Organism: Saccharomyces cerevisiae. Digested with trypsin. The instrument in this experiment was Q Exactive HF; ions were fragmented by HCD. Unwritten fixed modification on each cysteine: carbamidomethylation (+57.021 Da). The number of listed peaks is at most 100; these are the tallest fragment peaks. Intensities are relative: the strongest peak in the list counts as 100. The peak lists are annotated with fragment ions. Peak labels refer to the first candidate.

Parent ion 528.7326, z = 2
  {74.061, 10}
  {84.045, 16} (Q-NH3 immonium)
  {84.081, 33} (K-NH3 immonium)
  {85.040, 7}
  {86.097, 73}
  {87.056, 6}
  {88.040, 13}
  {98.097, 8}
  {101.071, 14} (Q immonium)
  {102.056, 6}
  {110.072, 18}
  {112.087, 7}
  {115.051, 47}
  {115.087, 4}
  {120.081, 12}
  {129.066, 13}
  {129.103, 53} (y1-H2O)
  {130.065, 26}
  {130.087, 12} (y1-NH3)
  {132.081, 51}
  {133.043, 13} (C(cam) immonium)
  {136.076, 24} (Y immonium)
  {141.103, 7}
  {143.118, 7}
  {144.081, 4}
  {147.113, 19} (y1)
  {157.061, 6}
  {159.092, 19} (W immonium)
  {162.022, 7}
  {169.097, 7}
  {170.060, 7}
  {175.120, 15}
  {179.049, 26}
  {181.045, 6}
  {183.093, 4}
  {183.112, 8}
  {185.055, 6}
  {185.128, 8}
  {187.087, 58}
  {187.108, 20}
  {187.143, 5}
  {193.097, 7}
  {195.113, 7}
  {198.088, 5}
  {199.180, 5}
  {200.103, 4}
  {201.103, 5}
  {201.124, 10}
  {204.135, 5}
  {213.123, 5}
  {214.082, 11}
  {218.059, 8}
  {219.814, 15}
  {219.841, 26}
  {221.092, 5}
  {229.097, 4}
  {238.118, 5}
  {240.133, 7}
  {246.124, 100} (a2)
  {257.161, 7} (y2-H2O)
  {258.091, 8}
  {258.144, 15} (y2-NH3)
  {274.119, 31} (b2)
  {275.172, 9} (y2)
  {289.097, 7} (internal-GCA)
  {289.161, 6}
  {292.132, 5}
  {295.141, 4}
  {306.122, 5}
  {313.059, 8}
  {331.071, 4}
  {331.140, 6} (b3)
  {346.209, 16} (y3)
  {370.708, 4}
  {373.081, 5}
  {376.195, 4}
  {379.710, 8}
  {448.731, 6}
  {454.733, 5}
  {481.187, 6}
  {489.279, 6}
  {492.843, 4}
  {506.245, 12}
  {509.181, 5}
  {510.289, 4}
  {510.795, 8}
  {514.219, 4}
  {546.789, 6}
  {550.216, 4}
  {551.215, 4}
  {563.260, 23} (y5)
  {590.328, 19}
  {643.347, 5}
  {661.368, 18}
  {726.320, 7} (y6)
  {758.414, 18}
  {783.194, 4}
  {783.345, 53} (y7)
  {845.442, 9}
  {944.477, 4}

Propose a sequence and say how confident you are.
- SWGYGCAQK: 99%